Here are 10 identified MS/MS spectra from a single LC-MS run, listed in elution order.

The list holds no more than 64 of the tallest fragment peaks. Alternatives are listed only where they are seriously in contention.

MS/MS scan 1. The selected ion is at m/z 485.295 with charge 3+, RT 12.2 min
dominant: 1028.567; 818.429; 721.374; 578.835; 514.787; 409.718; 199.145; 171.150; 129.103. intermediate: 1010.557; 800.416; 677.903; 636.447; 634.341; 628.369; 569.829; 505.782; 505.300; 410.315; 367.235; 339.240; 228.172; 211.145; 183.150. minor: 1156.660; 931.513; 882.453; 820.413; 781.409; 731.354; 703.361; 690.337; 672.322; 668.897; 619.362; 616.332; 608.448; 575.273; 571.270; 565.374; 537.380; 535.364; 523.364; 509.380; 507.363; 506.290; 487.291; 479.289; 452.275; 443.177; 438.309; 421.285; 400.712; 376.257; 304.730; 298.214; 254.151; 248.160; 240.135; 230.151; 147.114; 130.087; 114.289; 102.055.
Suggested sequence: VVVKPLPSEEKTK [0.99]
Chemical formula: C66H116N16O20
Backbone bonds with an ion: 12 of 12
Protein: Co-chaperonin GroES (groES, A0A1M6E6F8)
Order not fixed by the main ion series: none
Explained peaks: 102.06 Imm-E, 129.10 y1-H2O, 130.09 y1-NH3, 147.11 y1, 171.15 a2, 183.15 internal PL-CO, 199.15 b2, 211.15 internal PL, 228.17 internal VK, 230.15 y2-H2O, 248.16 y2, 298.21 b3, 339.24 internal KPL, 376.26 y3, 400.71 y7-H2O 2+, 409.72 y7 2+, 438.31 internal VKPL, 443.18 internal PSEE, 479.29 prec-H2O 3+, 487.29 y4-H2O, 505.30 y4, 505.78 y9-H2O 2+, 514.79 y9 2+, 523.36 b5, 569.83 y10-H2O 2+, 578.84 y10 2+, 608.45 a6, 616.33 y5-H2O, 619.36 y11-H2O 2+, 628.37 y11 2+, 634.34 y5, 636.45 b6, 668.90 y12-H2O 2+, 672.32 internal PSEEKT, 677.90 y12 2+, 703.36 y6-H2O, 721.37 y6, 800.42 y7-H2O, 818.43 y7, 931.51 y8, 1010.56 y9-H2O, 1028.57 y9, 1156.66 y10

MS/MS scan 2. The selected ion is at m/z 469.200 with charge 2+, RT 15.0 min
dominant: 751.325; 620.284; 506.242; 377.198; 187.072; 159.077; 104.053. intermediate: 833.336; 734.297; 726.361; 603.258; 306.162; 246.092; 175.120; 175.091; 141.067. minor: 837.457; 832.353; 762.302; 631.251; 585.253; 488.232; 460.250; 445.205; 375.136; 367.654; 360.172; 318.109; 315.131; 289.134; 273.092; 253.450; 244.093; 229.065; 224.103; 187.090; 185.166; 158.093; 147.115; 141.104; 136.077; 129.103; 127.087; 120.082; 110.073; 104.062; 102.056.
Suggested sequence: DAMNEAMR [0.99]
Chemical formula: C35H60N12O14S2
Backbone bonds with an ion: 6 of 7
Order not fixed by the main ion series: D1-A2
Explained peaks: 102.06 Imm-E, 104.05 Imm-M, 158.09 y1-NH3, 159.08 a2, 175.12 y1, 187.07 b2, 244.09 internal NE, 246.09 internal MN, 289.13 y2-NH3, 306.16 y2, 315.13 internal NEA, 318.11 b3, 360.17 y3-NH3, 367.65 y6-NH3 2+, 375.14 internal MNE, 377.20 y3, 488.23 y4-H2O, 506.24 y4, 603.26 y5-NH3, 620.28 y5, 734.30 y6-NH3, 751.33 y6

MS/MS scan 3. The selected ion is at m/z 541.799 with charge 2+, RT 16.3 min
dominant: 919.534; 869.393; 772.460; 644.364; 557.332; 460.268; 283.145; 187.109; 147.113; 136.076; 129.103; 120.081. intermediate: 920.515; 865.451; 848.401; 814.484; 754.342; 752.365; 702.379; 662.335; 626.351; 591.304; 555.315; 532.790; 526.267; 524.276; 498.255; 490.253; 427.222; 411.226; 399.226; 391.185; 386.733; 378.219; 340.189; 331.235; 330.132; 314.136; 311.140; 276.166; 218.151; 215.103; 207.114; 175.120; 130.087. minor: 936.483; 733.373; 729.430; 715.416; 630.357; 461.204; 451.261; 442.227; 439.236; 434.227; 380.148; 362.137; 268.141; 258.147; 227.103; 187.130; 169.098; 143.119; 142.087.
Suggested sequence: YFKSPEIAK [0.99]
Chemical formula: C52H79N11O14
Backbone bonds with an ion: 7 of 8
Order not fixed by the main ion series: P5-E6
Explained peaks: 120.08 Imm-F, 129.10 y1-H2O, 130.09 y1-NH3, 136.08 Imm-Y, 147.11 y1, 218.15 y2, 227.10 internal PE, 283.15 a2, 311.14 b2, 314.14 internal SPE, 331.24 y3, 340.19 internal PEI, 378.22 y7-NH3 2+, 386.73 y7 2+, 411.23 internal PEIA, 427.22 internal SPEI, 439.24 b3, 451.26 y8-H2O 2+, 526.27 b4, 532.79 prec-H2O 2+, 557.33 y5, 626.35 y6-H2O, 644.36 y6, 752.37 b6, 772.46 y7, 865.45 b7, 919.53 y8, 936.48 b8
Probably co-isolated: DVDYTVDEK (2+), giving 215.10 b2, 330.13 b3, 391.19 y3, 490.25 y4, 591.30 y5, 869.39 y7

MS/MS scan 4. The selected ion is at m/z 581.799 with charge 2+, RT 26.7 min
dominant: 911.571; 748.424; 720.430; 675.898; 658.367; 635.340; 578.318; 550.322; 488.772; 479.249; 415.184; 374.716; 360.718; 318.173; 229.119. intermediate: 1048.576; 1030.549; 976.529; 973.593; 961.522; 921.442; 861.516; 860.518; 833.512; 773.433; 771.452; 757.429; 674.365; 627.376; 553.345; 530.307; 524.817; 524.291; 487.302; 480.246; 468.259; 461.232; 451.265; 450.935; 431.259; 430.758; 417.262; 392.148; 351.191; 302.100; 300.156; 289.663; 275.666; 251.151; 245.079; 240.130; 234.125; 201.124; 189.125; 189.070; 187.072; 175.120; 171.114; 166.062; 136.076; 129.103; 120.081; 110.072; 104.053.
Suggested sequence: EDFIGAAGINR [0.90]
Chemical formula: C50H79N15O17
Backbone bonds with an ion: 5 of 10
Protein: Fumarate reductase iron-sulfur subunit (SAMN02745219_01470, A0A1M6FHK2)
Order not fixed by the main ion series: E1-D2, G5-A6, A7-N10
Explained peaks: 120.08 Imm-F, 175.12 y1, 245.08 b2, 392.15 b3, 530.31 y5, 658.37 y7, 771.45 y8

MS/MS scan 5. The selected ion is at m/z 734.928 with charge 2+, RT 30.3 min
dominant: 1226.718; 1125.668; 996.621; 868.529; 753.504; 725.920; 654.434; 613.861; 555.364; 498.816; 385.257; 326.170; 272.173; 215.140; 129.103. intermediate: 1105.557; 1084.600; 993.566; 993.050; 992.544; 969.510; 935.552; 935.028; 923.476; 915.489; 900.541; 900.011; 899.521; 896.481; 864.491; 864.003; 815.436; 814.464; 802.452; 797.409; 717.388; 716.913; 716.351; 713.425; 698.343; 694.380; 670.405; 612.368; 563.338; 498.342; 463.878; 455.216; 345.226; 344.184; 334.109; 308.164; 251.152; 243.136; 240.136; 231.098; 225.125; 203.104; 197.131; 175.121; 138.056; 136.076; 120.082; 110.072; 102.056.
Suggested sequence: ELTEKDVVGILPR [0.99]
Chemical formula: C65H113N17O21
Backbone bonds with an ion: 12 of 12
Protein: ATP-dependent 6-phosphofructokinase (pfkA, A0A1M6DFJ2)
Order not fixed by the main ion series: none
Explained peaks: 102.06 a1, 175.12 y1, 203.10 internal TE-CO, 215.14 a2, 225.13 b2-H2O, 231.10 internal TE, 243.14 b2, 272.17 y2, 326.17 b3-H2O, 344.18 b3, 385.26 y3, 455.22 b4-H2O, 498.34 y4, 498.82 y9 2+, 555.36 y5, 563.34 y10 2+, 613.86 y11 2+, 654.43 y6, 670.41 y12 2+, 698.34 b6-H2O, 716.35 b6, 725.92 prec-H2O 2+, 753.50 y7, 797.41 b7-H2O, 868.53 y8, 896.48 b8-H2O, 996.62 y9, 1084.60 b10, 1125.67 y10, 1226.72 y11

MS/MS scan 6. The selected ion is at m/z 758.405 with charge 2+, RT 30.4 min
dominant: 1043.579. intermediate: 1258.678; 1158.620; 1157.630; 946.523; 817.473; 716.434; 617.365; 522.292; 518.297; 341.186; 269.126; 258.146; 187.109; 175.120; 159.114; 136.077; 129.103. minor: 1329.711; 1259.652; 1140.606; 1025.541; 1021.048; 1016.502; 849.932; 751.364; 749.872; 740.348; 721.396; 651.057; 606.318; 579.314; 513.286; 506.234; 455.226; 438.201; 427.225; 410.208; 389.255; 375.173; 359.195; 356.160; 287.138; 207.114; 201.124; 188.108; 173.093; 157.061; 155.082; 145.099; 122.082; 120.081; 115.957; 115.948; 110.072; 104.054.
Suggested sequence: SVATNPETVVETLR [0.99]
Chemical formula: C64H110N18O24
Backbone bonds with an ion: 10 of 13
Protein: Methyltetrahydrofolate cobalamin methyltransferase (GFC01_10605, A0A6N7IT22)
Order not fixed by the main ion series: S1-V2, E7-T8, T12-L13
Explained peaks: 145.10 internal AT-CO, 155.08 internal AT-H2O, 159.11 a2, 173.09 internal AT, 175.12 y1, 187.11 b2, 201.12 internal TV, 258.15 b3, 269.13 internal ATN-H2O, 287.14 internal ATN, 341.19 b4-H2O, 359.20 b4, 389.26 y3, 455.23 b5-H2O, 513.29 y9-H2O 2+, 518.30 y4, 522.29 y9 2+, 579.31 y10 2+, 617.37 y5, 716.43 y6, 946.52 y8, 1043.58 y9, 1140.61 y10-NH3, 1157.63 y10, 1258.68 y11, 1329.71 y12

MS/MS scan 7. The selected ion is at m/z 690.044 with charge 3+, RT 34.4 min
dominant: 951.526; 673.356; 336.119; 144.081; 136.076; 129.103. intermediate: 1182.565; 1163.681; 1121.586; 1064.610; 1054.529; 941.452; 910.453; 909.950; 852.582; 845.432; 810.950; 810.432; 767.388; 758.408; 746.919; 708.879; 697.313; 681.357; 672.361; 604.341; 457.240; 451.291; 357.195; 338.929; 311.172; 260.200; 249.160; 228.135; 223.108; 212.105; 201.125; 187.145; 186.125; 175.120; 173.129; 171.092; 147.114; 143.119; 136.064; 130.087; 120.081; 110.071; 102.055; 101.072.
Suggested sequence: GDYLGATVQVIPHITNEIK [0.90]
Chemical formula: C93H150N24O29
Backbone bonds with an ion: 7 of 18
Order not fixed by the main ion series: G1-Y3, L4-Q9, P12-I14, T15-E17
Explained peaks: 101.07 Imm-Q, 102.06 Imm-E, 110.07 Imm-H, 129.10 y1-H2O, 130.09 y1-NH3, 136.08 Imm-Y, 147.11 y1, 260.20 y2, 336.12 b3, 604.34 y5, 951.53 y8, 1064.61 y9, 1163.68 y10

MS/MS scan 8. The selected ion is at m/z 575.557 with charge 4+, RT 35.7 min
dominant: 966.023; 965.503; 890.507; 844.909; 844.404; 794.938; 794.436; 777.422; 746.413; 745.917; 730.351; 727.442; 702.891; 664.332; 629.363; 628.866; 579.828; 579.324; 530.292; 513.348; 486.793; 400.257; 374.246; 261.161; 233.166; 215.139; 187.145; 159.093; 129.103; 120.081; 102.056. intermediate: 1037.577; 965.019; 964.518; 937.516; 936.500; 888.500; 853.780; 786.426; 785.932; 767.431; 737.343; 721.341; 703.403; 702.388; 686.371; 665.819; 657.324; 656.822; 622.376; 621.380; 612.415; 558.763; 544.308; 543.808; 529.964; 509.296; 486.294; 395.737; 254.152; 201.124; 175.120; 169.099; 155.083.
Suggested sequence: TLFSTHYHELTELDVLPGVK [0.90]
Chemical formula: C106H163N25O32
Backbone bonds with an ion: 8 of 19
Protein: DNA mismatch repair protein MutS (mutS, A0A1M6BMV7)
Order not fixed by the main ion series: T1-L2, F3-E9, L10-T11, P17-K20
Explained peaks: 102.06 Imm-E, 120.08 Imm-F, 129.10 y1-H2O, 187.15 a2, 215.14 b2, 254.15 internal PGV, 400.26 y4, 513.35 y5, 558.76 b9 2+, 612.42 y6, 656.82 b11-H2O 2+, 657.32 b11-H2O 2+ isotope, 665.82 b11 2+, 721.34 b12-H2O 2+, 727.44 y7, 730.35 b12 2+, 844.40 b14 2+, 844.91 b14 2+ isotope

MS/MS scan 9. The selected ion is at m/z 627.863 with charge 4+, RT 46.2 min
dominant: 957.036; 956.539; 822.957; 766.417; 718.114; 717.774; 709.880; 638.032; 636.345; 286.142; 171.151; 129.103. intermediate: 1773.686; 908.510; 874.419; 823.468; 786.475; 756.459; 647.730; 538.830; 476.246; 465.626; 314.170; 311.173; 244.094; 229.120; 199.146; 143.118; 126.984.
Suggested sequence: VVDLGIPGILLFGIPREKDETAR [0.90]
Chemical formula: C114H190N30O33
Backbone bonds with an ion: 8 of 22
Protein: Delta-aminolevulinic acid dehydratase (SAMN02745219_03070, A0A1M6L797)
Order not fixed by the main ion series: L4-I6, P7-I9, G13-D19, E20-R23
Explained peaks: 171.15 a2, 199.15 b2, 229.12 internal DL, 286.14 internal DLG, 314.17 b3, 476.25 y4, 636.35 y11 2+, 638.03 y17 3+, 709.88 y12 2+, 766.42 y13 2+, 822.96 y14 2+, 956.54 y17 2+, 957.04 y17 2+ isotope

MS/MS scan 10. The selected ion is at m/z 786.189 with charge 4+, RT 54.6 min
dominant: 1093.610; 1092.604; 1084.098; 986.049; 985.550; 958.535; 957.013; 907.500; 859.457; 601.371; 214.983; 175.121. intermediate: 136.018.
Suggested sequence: LTFFKPAGVPLRDLEEVGLTVEELEAIR [0.90]
Chemical formula: C144H233N35O43
Backbone bonds with an ion: 6 of 27
Order not fixed by the main ion series: L1-E16, V17-G18, L19-T20, L24-I27
Explained peaks: 175.12 y1, 601.37 y5, 859.46 y7, 907.50 b16 2+, 958.54 y8, 985.55 b18 2+, 986.05 b18 2+ isotope, 1084.10 b20-NH3 2+, 1092.60 b20 2+

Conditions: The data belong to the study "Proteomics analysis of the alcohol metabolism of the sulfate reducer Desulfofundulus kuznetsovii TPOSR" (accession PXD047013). Organism(s): Desulfofundulus sp. TPOSR. Sample details: strain: TPOSR (DSM 110707); genome: GCF_011393055.1; material: cells; treatment: lactate (20 mM) as electron donor; time: mid-exponential phase. Peptides were produced with trypsin as the protease. Fragment spectra were generated by HCD and measured on Orbitrap Exploris 480.